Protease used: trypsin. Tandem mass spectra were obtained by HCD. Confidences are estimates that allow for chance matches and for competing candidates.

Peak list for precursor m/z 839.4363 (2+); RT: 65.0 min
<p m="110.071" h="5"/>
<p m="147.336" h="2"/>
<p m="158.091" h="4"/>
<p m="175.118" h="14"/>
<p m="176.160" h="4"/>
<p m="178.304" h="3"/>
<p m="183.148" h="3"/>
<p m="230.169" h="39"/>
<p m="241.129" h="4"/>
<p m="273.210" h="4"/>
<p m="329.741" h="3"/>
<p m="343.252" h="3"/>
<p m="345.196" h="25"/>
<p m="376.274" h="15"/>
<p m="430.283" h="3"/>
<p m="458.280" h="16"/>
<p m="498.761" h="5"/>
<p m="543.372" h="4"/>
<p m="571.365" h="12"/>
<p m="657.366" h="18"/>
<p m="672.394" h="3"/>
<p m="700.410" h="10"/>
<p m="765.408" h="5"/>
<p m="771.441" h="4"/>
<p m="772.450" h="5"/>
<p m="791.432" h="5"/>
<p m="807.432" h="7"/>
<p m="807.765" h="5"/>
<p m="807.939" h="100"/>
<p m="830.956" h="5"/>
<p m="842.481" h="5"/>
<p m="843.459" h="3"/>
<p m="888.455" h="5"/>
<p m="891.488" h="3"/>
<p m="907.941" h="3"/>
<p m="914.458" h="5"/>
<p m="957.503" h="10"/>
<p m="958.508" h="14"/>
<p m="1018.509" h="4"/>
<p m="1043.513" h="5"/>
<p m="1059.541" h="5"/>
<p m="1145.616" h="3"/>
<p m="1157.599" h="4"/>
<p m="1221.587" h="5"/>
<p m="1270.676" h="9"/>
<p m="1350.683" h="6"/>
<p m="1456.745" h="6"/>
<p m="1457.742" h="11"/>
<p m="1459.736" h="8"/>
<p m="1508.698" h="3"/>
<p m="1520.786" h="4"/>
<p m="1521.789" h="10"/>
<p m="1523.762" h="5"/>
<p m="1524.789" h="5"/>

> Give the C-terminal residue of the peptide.
Arginine (R)

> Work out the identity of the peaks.
175.118 y1 +R | 345.196 b1 +(tmt)-D | 458.280 b2 +L | 571.365 b3 +I | 700.410 b4 +E | 771.441 b5 +A | 842.481 b6 +A | 957.503 b7 +D | 158.091 y1-17 | 657.366 y6-64 | 1043.513 y10-64 | 430.283 a2 | 543.372 a3 | 807.432 p-64^2 | 230.169 intact tag

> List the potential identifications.
(tmt)-DLIEAADTIGQM(ox)R, 99%

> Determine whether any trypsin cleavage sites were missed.
The peptide contains none.

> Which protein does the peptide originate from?
Conserved oligomeric Golgi complex subunit 1 (COG1, Q8WTW3, Homo sapiens), residues 58 to 70 (not unique: other genes encoding it, 2).